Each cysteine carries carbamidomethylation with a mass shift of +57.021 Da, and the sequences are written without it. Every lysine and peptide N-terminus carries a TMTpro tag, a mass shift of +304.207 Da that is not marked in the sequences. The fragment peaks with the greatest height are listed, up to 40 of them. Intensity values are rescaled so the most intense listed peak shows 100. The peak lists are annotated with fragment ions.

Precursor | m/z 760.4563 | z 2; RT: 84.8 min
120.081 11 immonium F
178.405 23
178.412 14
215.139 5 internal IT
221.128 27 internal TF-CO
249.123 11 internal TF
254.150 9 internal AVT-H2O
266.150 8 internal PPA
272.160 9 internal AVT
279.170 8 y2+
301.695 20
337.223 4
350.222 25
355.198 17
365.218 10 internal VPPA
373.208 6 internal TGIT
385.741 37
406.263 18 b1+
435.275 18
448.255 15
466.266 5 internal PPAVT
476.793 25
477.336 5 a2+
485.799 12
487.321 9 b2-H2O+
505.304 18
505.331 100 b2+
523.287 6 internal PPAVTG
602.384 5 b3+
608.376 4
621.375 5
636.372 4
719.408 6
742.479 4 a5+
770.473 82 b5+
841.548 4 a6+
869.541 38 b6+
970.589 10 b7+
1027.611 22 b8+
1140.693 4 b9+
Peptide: TVPPAVTGITFL
Estimated probability: 0.99
Mods: only the fixed ones; Chemical formula: C66[13C]7H119N13[15N]2O19; Precursor mass error: -0.1 ppm; Backbone bonds with an ion: 9 of 11; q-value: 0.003; From protein: Fructose-bisphosphate aldolase A (ALDOA, P04075); Organism: Homo sapiens; Termini: one end was not made by the enzyme; Order not shown by the fragments: P4-A5, F11-L12

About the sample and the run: The sample under study is from Homo sapiens. Sample details: strain: HCT116; material: cell lysate; extract: soluble fraction after 48-58 °C heat gradient; multiplexed treatments: water control, O-acetyl-ADP-ribose, ADP-ribose, nicotinamide, NAD, AMP (1 mM each). Proteins were subjected to digestion with trypsin. Which instrument and fragmentation? Orbitrap Fusion Lumos and HCD.